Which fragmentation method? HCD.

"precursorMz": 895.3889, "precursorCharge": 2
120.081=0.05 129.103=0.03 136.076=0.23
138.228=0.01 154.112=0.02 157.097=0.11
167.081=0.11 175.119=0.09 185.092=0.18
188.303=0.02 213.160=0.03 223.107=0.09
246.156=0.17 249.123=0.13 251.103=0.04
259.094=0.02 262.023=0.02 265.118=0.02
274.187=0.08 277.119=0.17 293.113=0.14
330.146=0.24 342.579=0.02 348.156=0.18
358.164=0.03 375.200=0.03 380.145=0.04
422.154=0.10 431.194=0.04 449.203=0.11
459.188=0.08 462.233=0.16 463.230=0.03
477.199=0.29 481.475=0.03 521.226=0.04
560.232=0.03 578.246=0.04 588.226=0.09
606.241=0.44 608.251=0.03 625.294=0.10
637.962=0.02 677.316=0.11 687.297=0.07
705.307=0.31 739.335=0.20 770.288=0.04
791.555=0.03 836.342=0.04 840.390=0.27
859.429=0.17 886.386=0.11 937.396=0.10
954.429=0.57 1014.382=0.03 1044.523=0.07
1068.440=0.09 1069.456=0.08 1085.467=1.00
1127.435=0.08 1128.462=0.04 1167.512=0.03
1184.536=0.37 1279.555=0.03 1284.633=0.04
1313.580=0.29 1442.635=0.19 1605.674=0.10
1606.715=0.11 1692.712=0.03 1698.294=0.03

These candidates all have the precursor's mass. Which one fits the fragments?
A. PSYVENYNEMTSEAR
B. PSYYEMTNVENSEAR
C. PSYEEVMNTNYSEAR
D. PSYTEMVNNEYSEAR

C. For the b and y ions, the match counts are 10 for A, 12 for B, 20 for C and 12 for D.

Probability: 99%
Marked peaks:
  136.076 Imm-Y
  157.097 a2
  167.081 b2-H2O
  175.119 y1
  185.092 b2
  223.107 SY-CO internal
  246.156 y2
  251.103 SY internal
  259.094 EE internal
  265.118 YE-CO internal
  293.113 YE internal
  330.146 b3-H2O
  348.156 b3
  358.164 EEV internal
  375.200 y3
  380.145 SYE internal
  422.154 YEE internal
  449.203 a4
  459.188 b4-H2O
  462.233 y4
  477.199 b4
  521.226 YEEV internal
  578.246 a5
  588.226 b5-H2O
  606.241 b5
  625.294 y5
  677.316 a6
  687.297 b6-H2O
  705.307 b6
  739.335 y6
  836.342 b7
  840.390 y7
  886.386 precursor-H2O^2+
  937.396 y8-NH3
  954.429 y8
  1068.440 y9-NH3
  1085.467 y9
  1167.512 y10-NH3
  1184.536 y10
  1313.580 y11
  1442.635 y12
  1605.674 y13
  1692.712 y14